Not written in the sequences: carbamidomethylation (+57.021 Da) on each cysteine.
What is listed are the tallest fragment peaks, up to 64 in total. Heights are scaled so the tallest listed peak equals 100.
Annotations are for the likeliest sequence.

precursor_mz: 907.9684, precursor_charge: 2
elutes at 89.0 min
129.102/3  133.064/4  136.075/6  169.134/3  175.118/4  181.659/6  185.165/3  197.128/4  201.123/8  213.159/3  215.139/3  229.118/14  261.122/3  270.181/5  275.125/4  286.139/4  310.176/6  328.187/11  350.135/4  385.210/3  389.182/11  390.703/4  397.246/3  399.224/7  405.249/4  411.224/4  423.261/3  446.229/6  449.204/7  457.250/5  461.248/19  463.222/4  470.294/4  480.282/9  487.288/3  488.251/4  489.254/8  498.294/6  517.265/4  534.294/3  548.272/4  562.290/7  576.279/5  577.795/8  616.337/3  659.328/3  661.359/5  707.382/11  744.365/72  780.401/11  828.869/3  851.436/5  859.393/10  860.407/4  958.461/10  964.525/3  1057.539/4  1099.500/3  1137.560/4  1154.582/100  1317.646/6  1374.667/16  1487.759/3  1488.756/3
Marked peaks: Imm-Y = 136.075, internal PV-CO = 169.134, y_1 = 175.118, internal VL-CO = 185.165, internal PV = 197.128, a_2 = 201.123, internal VL = 213.159, b_2 = 229.118, internal YP = 261.122, internal VLG = 270.181, b_3-H2O = 310.176, b_3 = 328.187, internal PVVD = 411.224, b_4-H2O = 423.261, y_4 = 461.248, b_5-H2O = 480.282, b_5 = 498.294, y_5 = 576.279, y_11^2 = 577.795, y_12^2 = 659.328, b_6 = 661.359, y_7 = 744.365, y_8 = 859.393, y_9 = 958.461, y_10 = 1057.539, y_11-NH3 = 1137.560, y_11 = 1154.582, y_12 = 1317.646, y_13 = 1374.667, y_14 = 1487.759, y_14 isotope = 1488.756
Match: EVVLGYPVVDPADTGQR, very strong
Modifications: none
Molecular formula: C80H127N21O27
Monoisotopic mass: 1813.9210 Da
Precursor mass error: +0.7 ppm
Share of listed intensity explained: 69%
Bonds covered: 12 of 16
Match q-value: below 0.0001
Taxon: Mycobacterium tuberculosis
Neutral mass: 1813.922 Da
Residues whose order the peaks leave open: E1-V2, P11-A12, T14-Q16

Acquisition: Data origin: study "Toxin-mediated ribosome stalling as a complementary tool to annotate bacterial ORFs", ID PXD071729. Sample species: Mycobacterium tuberculosis H37Rv. The proteins were cleaved with trypsin. The instrument used was Orbitrap Eclipse.